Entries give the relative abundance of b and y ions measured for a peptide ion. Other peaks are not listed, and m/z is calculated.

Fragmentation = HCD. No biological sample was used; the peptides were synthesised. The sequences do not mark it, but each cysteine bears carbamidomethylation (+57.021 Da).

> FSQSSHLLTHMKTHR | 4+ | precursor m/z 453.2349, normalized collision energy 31
175.1190 22 y1
235.1077 13 b2
312.1779 3 y2
336.6841 11 y5²⁺
405.2136 17 y6²⁺
413.2256 24 y3
425.2364 21 y10³⁺
455.7374 17 y7²⁺
483.2578 24 y12³⁺
512.2795 26 y8²⁺
525.9439 9 y13³⁺
541.3205 32 y4
554.9546 100 y14³⁺
568.8215 31 y9²⁺
637.3510 28 y10²⁺
672.3610 31 y5
680.8669 21 y11²⁺
724.3830 83 y12²⁺
809.4199 10 y6
910.4676 8 y7
1023.5516 10 y8
1136.6357 3 y9

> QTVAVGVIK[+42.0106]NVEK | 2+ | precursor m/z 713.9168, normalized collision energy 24
147.1128 6 y1
230.1135 12 b2
276.1554 2 y2
329.1819 9 b3
400.2191 16 b4
489.2667 8 y4
499.2875 9 b5
514.3110 2 y9²⁺
659.3723 11 y5
772.4564 25 y6
871.5247 10 y7
928.5462 100 y8
1027.6146 29 y9
1098.6517 36 y10
1197.7201 22 y11
1298.7678 2 y12

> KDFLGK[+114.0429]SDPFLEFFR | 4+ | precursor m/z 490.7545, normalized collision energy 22
175.1190 7 y1
235.1315 5 y3²⁺
244.1292 3 b2
299.6528 3 y4²⁺
322.1874 10 y2
356.1949 13 y5²⁺
368.1891 2 b9³⁺
391.1976 5 b3
402.2242 2 b6²⁺
417.2119 1 b10³⁺
454.9066 2 b11³⁺
469.2558 47 y3
478.2554 5 y7²⁺
497.9208 1 b12³⁺
503.2536 15 b8²⁺
504.2816 16 b4
551.7800 34 b9²⁺
561.3031 3 b5
598.2984 82 y4
611.3053 14 y14³⁺
625.3142 100 b10²⁺
681.8563 26 b11²⁺
711.3824 33 y5
728.8646 1 y11²⁺
803.4410 2 b6
1005.5000 4 b8

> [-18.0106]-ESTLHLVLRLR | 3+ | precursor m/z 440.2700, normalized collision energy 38
175.1190 57 y1
288.2030 15 y2
328.7319 27 y5²⁺
385.2740 95 y6²⁺
453.8034 100 y7²⁺
510.3455 30 y8²⁺
550.2620 11 b5
557.3882 13 y4
560.8693 5 y9²⁺
656.4566 21 y5
769.5406 15 y6

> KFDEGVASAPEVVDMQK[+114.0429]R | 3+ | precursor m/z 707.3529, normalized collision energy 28
175.1190 8 y1
338.6816 5 y4²⁺
374.1872 2 b7²⁺
391.1976 3 b3
396.1951 4 y5²⁺
417.2568 9 y2
417.7032 4 b8²⁺
445.7293 13 y6²⁺
495.2635 6 y7²⁺
501.7482 4 b10²⁺
520.2402 3 b4
545.3154 20 y3
566.2695 9 b11²⁺
608.3112 60 y9²⁺
615.8037 10 b12²⁺
676.3559 41 y4
722.8643 3 y12²⁺
747.3672 12 b7
788.3716 3 b15²⁺
791.3829 100 y5
834.3992 13 b8
890.4512 69 y6
905.4363 79 b9
989.5197 26 y7
1002.4891 4 b10
1118.5623 10 y8
1131.5317 48 b11
1215.6150 30 y9
1230.6001 17 b12
1444.6954 4 b14

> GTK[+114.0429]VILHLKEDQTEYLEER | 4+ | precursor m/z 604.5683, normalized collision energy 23
159.0764 3 b2
175.1190 4 y1
273.6477 8 y4²⁺
304.1616 13 y2
355.1794 22 y5²⁺
401.2143 4 b3
419.7007 2 y6²⁺
432.2585 2 b7²⁺
433.2041 45 y3
450.2576 3 b11³⁺
470.2245 5 y7²⁺
492.9438 5 b12³⁺
500.2827 2 b4
526.6264 16 b13³⁺
534.2538 2 y8²⁺
546.2882 53 y4
569.6406 57 b14³⁺
601.6355 3 y14³⁺
613.3668 3 b5
617.3693 1 b10²⁺
623.9950 20 b15³⁺
639.3302 2 y15³⁺
661.6897 5 b16³⁺
672.3530 5 y16³⁺
674.8828 6 b11²⁺
709.3515 100 y5
720.3361 3 y11²⁺
726.4509 4 b6
738.9121 15 b12²⁺
747.7181 2 b18³⁺
753.0656 15 y17³⁺
776.8781 4 y12²⁺
789.4359 16 b13²⁺
838.3941 23 y6
853.9572 57 b14²⁺
935.4889 24 b15²⁺
939.4418 7 y7
976.5938 2 b8
992.0309 2 b16²⁺

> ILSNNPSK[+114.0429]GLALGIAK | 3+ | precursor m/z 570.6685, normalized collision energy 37
147.1128 30 y1
218.1499 71 y2
227.1754 35 b2
251.1734 1 y5²⁺
314.2074 3 b3
331.2340 13 y3
388.2554 58 y4
492.8137 6 y9²⁺
501.3395 38 y5
536.3297 4 y10²⁺
542.2933 9 b5
572.3766 51 y6
584.8561 83 y11²⁺
641.8775 7 y12²⁺
690.3857 4 b13²⁺
742.4822 100 y8
782.4463 4 b15²⁺
798.9570 1 y15²⁺
984.6201 17 y9
1071.6521 16 y10
1168.7048 37 y11
1282.7478 3 y12

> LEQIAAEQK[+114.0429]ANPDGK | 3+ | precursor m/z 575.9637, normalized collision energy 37
147.1128 8 y1
204.1343 60 y2
243.1339 36 b2
301.1506 4 y6²⁺
319.1612 15 y3
371.1925 34 b3
416.2140 100 y4
422.2196 2 y7²⁺
484.2766 3 b4
486.2489 2 y8²⁺
530.2569 40 y5
550.7702 1 y9²⁺
555.3137 2 b5
586.2888 4 y10²⁺
601.2940 44 y6
621.8073 3 y11²⁺
626.3508 1 b6
755.3934 2 b7
843.4319 17 y7
971.4905 6 y8
1100.5331 8 y9
1171.5702 9 y10
1242.6073 12 y11
1355.6914 1 y12

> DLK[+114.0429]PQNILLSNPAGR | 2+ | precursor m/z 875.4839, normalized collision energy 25
232.1404 2 y2
400.2303 8 y4
471.2562 77 b3
514.2732 4 y5
601.3052 12 y6
640.3595 17 y12²⁺
696.3675 2 b5
714.3893 9 y7
761.4285 27 y13²⁺
810.4105 1 b6
817.9705 2 y14²⁺
827.4734 14 y8
923.4945 6 b7
940.5574 4 y9
1036.5786 4 b8
1054.6003 6 y10
1149.6626 4 b9
1182.6589 2 y11
1236.6947 2 b10
1279.7117 100 y12
1350.7375 2 b11

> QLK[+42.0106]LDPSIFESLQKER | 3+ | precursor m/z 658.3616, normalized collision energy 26
175.1190 3 y1
242.1499 6 b2
304.1616 2 y2
380.7192 5 y6²⁺
412.2554 5 b3
432.2565 3 y3
445.2405 3 y7²⁺
518.7747 9 y8²⁺
525.3395 1 b4
560.3151 5 y4
575.3168 4 y9²⁺
618.8328 3 y10²⁺
640.3665 2 b5
667.3591 100 y11²⁺
673.3992 3 y5
724.8726 65 y12²⁺
760.4312 10 y6
781.4147 75 y13²⁺
824.4512 2 b7
866.4674 32 y14²⁺
889.4738 9 y7
923.0095 3 y15²⁺
937.5353 2 b8
1036.5422 13 y8
1149.6262 1 y9
1236.6583 1 y10
1333.7111 3 y11

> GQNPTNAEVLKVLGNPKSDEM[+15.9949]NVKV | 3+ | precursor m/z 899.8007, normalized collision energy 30
186.0873 100 b2
246.1812 34 y2
300.1302 33 b3
345.2496 4 y3
498.2307 4 b5
581.7922 12 y10²⁺
606.3279 4 y5
667.3245 7 y12²⁺
723.8665 8 y13²⁺
735.3705 12 y6
773.4007 10 y14²⁺
850.3975 7 y7
937.4295 15 y8
943.5244 10 y17²⁺
1008.0457 11 y18²⁺
1043.5643 13 y19²⁺
1100.5857 16 y20²⁺
1151.1096 18 y21²⁺
1162.5773 18 y10
1199.6360 81 y22²⁺
1256.6575 19 y23²⁺
1333.6416 13 y12

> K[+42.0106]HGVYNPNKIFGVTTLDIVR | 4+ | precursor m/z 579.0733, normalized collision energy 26
175.1190 4 y1
274.1874 7 y2
308.1717 9 b2
358.7187 6 y6²⁺
371.1876 4 b6²⁺
387.2714 19 y3
409.2425 6 y7²⁺
464.2616 8 b4
502.2984 100 y4
533.2877 9 b14³⁺
540.7829 1 b9²⁺
597.3250 7 b10²⁺
615.3824 56 y5
627.3250 14 b5
670.8591 5 b11²⁺
699.3699 43 b12²⁺
716.4301 43 y6
741.3679 37 b6
748.9041 40 b13²⁺
786.9590 4 y14²⁺
799.4279 13 b14²⁺
817.4778 22 y7
849.9517 10 b15²⁺
952.4636 5 b8
964.0073 3 b17²⁺

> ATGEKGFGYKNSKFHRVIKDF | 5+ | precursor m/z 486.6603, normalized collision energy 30
166.0863 100 y1
173.0921 30 b2
281.1132 17 y2
389.2345 4 y6²⁺
409.2082 11 y3
457.7640 9 y7²⁺
464.2578 9 y11³⁺
487.2511 74 b5
506.9562 13 y12³⁺
522.2922 4 y4
531.2982 17 y8²⁺
561.3106 33 y13³⁺
580.3177 28 y14³⁺
595.3456 13 y9²⁺
629.3406 13 y15³⁺
638.8617 22 y10²⁺
648.3477 67 y16³⁺
691.0460 33 y17³⁺
695.8831 41 y11²⁺
753.0674 7 y19³⁺
759.9306 15 y12²⁺
869.9730 7 y14²⁺
1061.5891 4 y8

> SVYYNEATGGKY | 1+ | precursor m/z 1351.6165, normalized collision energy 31
187.1077 35 b2
310.1761 28 y2
350.1711 84 b3
367.1976 24 y3
424.2191 36 y4
513.2344 11 b4
525.2667 100 y5
596.3038 70 y6
627.2773 10 b5
725.3464 32 y7
756.3199 18 b6
827.3570 8 b7
839.3893 33 y8
985.4261 16 b9
1002.4527 16 y9
1165.5160 11 y10